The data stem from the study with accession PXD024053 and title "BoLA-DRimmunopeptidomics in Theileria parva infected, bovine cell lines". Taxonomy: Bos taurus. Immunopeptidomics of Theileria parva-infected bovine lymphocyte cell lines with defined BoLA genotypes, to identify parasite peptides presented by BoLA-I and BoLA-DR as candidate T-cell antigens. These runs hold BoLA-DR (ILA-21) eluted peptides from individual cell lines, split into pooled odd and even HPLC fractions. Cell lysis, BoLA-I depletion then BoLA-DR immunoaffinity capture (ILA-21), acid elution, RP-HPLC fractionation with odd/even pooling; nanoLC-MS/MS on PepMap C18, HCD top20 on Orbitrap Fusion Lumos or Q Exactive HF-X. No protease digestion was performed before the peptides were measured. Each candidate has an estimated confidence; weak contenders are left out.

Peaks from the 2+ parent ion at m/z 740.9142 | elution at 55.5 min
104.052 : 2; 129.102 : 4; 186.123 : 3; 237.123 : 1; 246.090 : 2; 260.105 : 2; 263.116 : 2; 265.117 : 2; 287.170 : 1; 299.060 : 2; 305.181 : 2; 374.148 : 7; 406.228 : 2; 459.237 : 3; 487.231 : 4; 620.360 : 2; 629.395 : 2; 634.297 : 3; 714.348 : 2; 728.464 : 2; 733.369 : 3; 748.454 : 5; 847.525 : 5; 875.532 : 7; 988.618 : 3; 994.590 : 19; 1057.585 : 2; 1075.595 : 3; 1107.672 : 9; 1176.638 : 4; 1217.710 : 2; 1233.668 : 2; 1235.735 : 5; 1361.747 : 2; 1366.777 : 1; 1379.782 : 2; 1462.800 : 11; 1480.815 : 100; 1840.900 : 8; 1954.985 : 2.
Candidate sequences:
* GGMQIFVKTLTGKT (confidence 0.99)
Mods: none
Chemical formula: C66H113N17O19S
Monoisotopic mass: 1479.8119 Da
Mass error: +1.3 ppm
Explained intensity: 78%
Bond coverage: 11 of 13
Neutral mass: 1479.814 Da
Fragment ions:
ion	m/z
imm(M)	104.052
b3	246.090
y3-H2O	287.170
y3	305.181
b4	374.148
y4	406.228
a5	459.237
b5	487.231
y6	620.360
b6	634.297
b7	733.369
y7	748.454
y8	847.525
y9	994.590
b10-H2O	1057.585
b10	1075.595
y10	1107.672
b11	1176.638
y11-H2O	1217.710
b12	1233.668
y11	1235.735
b13	1361.747
y12	1366.777
parent	1480.815